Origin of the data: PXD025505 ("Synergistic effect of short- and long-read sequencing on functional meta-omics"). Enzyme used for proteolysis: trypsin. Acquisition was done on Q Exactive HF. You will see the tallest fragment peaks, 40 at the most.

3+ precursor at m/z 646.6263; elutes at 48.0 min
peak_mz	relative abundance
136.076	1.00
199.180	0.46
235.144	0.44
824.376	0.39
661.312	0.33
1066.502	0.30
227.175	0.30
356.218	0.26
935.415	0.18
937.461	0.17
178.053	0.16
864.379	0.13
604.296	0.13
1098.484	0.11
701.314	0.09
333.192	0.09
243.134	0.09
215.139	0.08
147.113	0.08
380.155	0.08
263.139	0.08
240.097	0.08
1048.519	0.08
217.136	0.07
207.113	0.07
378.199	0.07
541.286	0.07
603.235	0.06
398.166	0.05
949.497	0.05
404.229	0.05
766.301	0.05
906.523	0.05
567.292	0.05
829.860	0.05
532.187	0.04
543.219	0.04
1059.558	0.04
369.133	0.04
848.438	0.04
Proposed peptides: {"YVQQGTYYAYC(+57.02)HAWK": "99%"}
Modifications: carbamidomethylation on C11; Theoretical neutral mass: 1936.8567 Da; Matched intensity: 40%; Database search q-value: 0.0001; Observed mass: 1936.857 Da; Order not fixed by the main ion series: Y1-V2, Q3-Y7
Marked peaks: immonium Y (136.076), y1 (147.113), a2 (235.144), b2 (263.139), y2 (333.192), int(C(+57.02)HA) (369.133), y3 (404.229), y4 (541.286), y5 (701.314), y13-NH3++ (829.860), y6 (864.379), y7 (935.415), y8 (1098.484)
Probably mixed in: IIEIYGPESSGK, 2+, precursor 646.84. Ions: b2 (227.175), b3 (356.218), y4 (378.199), y6 (604.296), y7 (661.312), y8 (824.376), y9 (937.461), y10 (1066.502)